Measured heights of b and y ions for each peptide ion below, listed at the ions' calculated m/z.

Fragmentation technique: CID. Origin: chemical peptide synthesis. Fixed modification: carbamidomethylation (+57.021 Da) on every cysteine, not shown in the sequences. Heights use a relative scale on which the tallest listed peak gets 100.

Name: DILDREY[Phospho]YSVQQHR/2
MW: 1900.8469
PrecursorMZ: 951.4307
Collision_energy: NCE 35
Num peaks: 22
312.178 2 y2
440.236 4 y3
568.295 6 y4
613.330 2 b5
667.363 3 y5
723.320 40 y10 2+
731.816 2 b11 2+
742.373 3 b6
754.395 5 y6
780.833 4 y11 2+
837.375 5 y12 2+
864.375 3 b13 2+
893.917 100 y13 2+
917.459 5 y7
985.403 2 b7
1148.466 2 b8
1160.488 3 y8
1289.531 2 y9
1334.566 2 b10
1462.625 3 b11
1590.684 3 b12
1727.742 4 b13

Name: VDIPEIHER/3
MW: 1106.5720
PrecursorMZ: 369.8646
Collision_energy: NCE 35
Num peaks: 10
215.103 14 b2
304.162 1 y2
328.187 4 b3
342.177 2 y5 2+
390.704 64 y6 2+
441.220 2 y3
447.246 100 y7 2+
504.759 36 y8 2+
554.305 4 y4
780.400 3 y6

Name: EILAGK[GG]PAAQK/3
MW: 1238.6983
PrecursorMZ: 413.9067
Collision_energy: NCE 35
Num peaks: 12
243.134 9 b2
257.653 71 y5 2+
346.208 5 y3
363.711 3 b6 2+
378.722 3 y6 2+
407.233 1 y7 2+
417.246 1 y4
442.751 18 y8 2+
483.274 24 b9 2+
484.277 11 b5
499.293 29 y9 2+
514.298 100 y5

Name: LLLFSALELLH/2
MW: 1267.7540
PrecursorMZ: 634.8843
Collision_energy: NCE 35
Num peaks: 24
227.175 34 b2
269.161 8 y2
312.689 3 y5 2+
340.259 26 b3
348.208 8 y6 2+
382.245 21 y3
391.724 2 y7 2+
465.258 7 y8 2+
487.328 25 b4
511.287 39 y4
521.800 38 y9 2+
574.360 19 b5
578.342 36 y10 2+
624.372 29 y5
645.397 13 b6
695.409 32 y6
758.481 22 b7
782.441 86 y7
887.524 19 b8
929.509 84 y8
1000.608 9 b9
1042.593 100 y9
1113.692 22 b10
1155.677 4 y10

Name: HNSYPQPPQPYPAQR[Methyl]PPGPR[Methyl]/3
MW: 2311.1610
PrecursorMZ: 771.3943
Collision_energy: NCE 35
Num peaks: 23
252.109 4 b2
300.132 2 b5 2+
339.141 2 b3
453.767 2 y8 2+
502.204 8 b4
537.314 4 y5
583.825 1 y10 2+
599.257 2 b5
632.352 5 y11 2+
696.381 11 y12 2+
707.431 3 y6
727.316 11 b6
739.347 16 b13 2+
744.907 7 y13 2+
793.434 38 y14 2+
857.463 2 y15 2+
888.434 2 b15 2+
906.527 100 y8
987.521 16 y17 2+
1013.998 1 b18 2+
1031.037 43 y18 2+
1049.480 2 b9
1088.058 16 y19 2+

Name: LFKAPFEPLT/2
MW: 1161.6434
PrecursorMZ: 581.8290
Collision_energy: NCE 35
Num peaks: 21
233.150 16 y2
261.160 14 b2
330.202 33 y3
389.255 15 b3
417.231 3 b7 2+
451.753 5 y8 2+
459.245 9 y4
460.292 25 b4
465.758 41 b8 2+
522.300 100 b9 2+
525.287 9 y9 2+
557.345 12 b5
606.313 3 y5
703.366 27 y6
704.413 17 b6
774.403 57 y7
833.456 77 b7
902.498 46 y8
930.508 8 b8
1043.592 9 b9
1049.567 4 y9

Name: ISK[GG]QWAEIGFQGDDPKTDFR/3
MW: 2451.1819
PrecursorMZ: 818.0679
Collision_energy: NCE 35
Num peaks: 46
322.187 85 y2
333.682 1 y5 2+
382.208 33 y6 2+
414.722 1 b6 2+
437.214 3 y3
439.722 3 y7 2+
443.261 12 b3
479.243 1 b7 2+
497.235 2 y8 2+
525.746 4 y9 2+
535.785 2 b8 2+
538.262 10 y4
564.296 2 b9 2+
571.320 10 b4
589.775 3 y10 2+
637.830 3 b10 2+
663.310 7 y11 2+
666.357 3 y5
691.820 21 y12 2+
701.859 3 b11 2+
730.370 5 b12 2+
748.362 26 y13 2+
757.399 16 b5
763.410 51 y6
828.436 6 b6
845.397 9 b14 2+
848.402 41 y15 2+
878.437 6 y7
941.442 68 y16 2+
957.479 12 b7
993.464 2 y8
1005.471 36 y17 2+
1008.495 5 b17 2+
1050.485 8 y9
1066.008 100 b18 2+
1070.563 16 b8
1126.540 5 y18 2+
1127.584 8 b9
1139.542 2 b19 2+
1170.056 3 y19 2+
1178.544 2 y10
1274.653 3 b10
1382.634 2 y12
1402.711 2 b11
1574.760 1 b13
1689.787 14 b14

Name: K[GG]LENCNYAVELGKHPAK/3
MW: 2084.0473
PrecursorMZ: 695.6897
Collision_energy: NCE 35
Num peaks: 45
218.150 2 y2
226.634 1 y4 2+
300.161 2 b4 2+
315.203 22 y3
319.193 1 y6 2+
356.229 18 b2
375.735 6 y7 2+
437.198 2 b6 2+
440.256 4 y8 2+
452.262 20 y4
485.272 19 b3
489.790 11 y9 2+
518.729 12 b7 2+
525.309 5 y10 2+
554.248 8 b8 2+
580.357 8 y5
599.315 7 b4
603.782 12 b9 2+
606.840 4 y11 2+
637.378 52 y6
663.862 9 y12 2+
668.304 13 b10 2+
724.846 5 b11 2+
743.877 17 y13 2+
750.462 22 y7
753.356 3 b12 2+
759.345 5 b5
800.899 35 y14 2+
817.404 11 b13 2+
865.420 100 y15 2+
873.388 9 b6
879.505 29 y8
885.933 8 b14 2+
921.962 16 y16 2+
934.460 3 b15 2+
969.978 16 b16 2+
978.573 24 y9
1036.452 7 b7
1049.610 10 y10
1107.489 12 b8
1206.557 6 b9
1212.674 2 y11
1335.600 6 b10
1448.684 4 b11
1505.705 2 b12

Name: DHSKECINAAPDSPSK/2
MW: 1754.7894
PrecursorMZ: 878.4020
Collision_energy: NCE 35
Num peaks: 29
331.198 5 y3
340.125 4 b3
418.230 25 y4
468.220 4 b4
533.257 1 y5
597.263 5 b5
612.277 6 b11 2+
630.309 57 y6
669.791 3 b12 2+
701.346 25 y7
708.843 8 y13 2+
752.359 23 y14 2+
757.293 6 b6
772.384 11 y8
805.349 4 b15 2+
820.888 100 y15 2+
870.377 10 b7
886.427 11 y9
984.420 4 b8
999.511 7 y10
1055.458 12 b9
1126.495 57 b10
1159.541 22 y11
1223.547 3 b11
1288.584 23 y12
1338.574 35 b12
1416.679 6 y13
1425.606 8 b13
1503.711 13 y14

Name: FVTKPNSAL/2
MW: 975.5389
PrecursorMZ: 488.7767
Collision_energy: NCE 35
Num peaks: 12
203.139 2 y2
247.144 32 b2
348.192 5 b3
387.711 2 b7 2+
423.229 34 b8 2+
476.287 4 b4
501.267 6 y5
629.362 6 y6
687.382 2 b6
730.409 100 y7
774.414 5 b7
845.452 23 b8

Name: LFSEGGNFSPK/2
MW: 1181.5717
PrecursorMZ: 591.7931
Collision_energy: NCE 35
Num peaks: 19
244.166 7 y2
261.160 21 b2
331.198 9 y3
348.192 5 b3
418.201 1 y8 2+
461.717 8 y9 2+
477.234 8 b4
478.266 6 y4
534.256 2 b5
535.251 9 y10 2+
649.330 7 y6
705.320 1 b7
706.352 27 y7
835.394 16 y8
852.389 4 b8
922.427 100 y9
939.421 5 b9
1036.473 3 b10
1069.495 2 y10

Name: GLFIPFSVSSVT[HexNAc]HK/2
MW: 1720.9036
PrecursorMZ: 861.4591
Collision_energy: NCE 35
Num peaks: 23
318.181 35 b3
431.265 29 b4
528.318 3 b5
588.299 8 y3
597.804 1 y9 2+
646.330 29 y10 2+
675.386 9 b6
687.367 4 y4
702.872 17 y11 2+
762.419 8 b7
774.399 3 y5
776.406 6 y12 2+
788.406 6 b13 2+
832.948 19 y13 2+
948.519 4 b9
960.500 8 y7
1035.551 1 b10
1047.532 6 y8
1134.619 5 b11
1194.600 3 y9
1291.653 100 y10
1404.737 2 y11
1438.746 1 b12

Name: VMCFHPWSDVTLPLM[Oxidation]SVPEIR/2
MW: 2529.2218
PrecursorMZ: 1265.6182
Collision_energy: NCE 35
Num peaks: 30
514.298 18 y4
613.367 4 y5
630.270 2 b10 2+
675.274 42 b5
700.399 7 y6
772.327 3 b6
847.434 2 y7
928.485 5 y16 2+
958.406 8 b7
959.438 4 b16 2+
960.518 2 y8
997.014 8 y17 2+
1045.438 7 b8
1057.571 100 y9
1070.548 4 y18 2+
1150.564 3 y19 2+
1160.465 30 b9
1170.655 14 y10
1216.084 3 y20 2+
1271.703 7 y11
1360.581 10 b11
1370.771 21 y12
1473.665 68 b12
1485.798 9 y13
1572.830 12 y14
1683.802 5 b14
1758.909 5 y15
1830.838 3 b15
1855.962 74 y16
1993.021 2 y17